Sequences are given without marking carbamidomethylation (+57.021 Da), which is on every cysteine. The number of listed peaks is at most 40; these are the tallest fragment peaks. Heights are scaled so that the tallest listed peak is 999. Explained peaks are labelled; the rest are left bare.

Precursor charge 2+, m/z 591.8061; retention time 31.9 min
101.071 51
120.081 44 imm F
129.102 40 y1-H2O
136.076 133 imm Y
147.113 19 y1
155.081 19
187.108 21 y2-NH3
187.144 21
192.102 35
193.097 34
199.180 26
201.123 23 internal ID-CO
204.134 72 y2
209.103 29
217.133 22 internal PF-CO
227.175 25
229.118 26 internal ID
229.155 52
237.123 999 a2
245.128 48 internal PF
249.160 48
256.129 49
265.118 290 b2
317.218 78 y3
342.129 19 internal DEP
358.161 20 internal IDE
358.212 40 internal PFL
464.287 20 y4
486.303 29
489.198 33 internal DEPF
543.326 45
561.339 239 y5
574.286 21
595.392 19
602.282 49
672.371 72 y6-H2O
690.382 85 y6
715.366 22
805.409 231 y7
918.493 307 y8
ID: TYIDEPFLGK
Certainty: secure, 99%
Could also be: nothing close
Elemental formula: C56H83N11O17; Mass error: +0.7 ppm; Intensity explained: 83%; Bond coverage: 8 of 9; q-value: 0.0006; Measured neutral mass: 1181.598 Da

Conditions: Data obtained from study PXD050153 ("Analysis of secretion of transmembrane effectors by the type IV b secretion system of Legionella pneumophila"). This one is from Legionella pneumophila. Enzymatic digestion was performed using trypsin. Instrument: Q Exactive, HCD.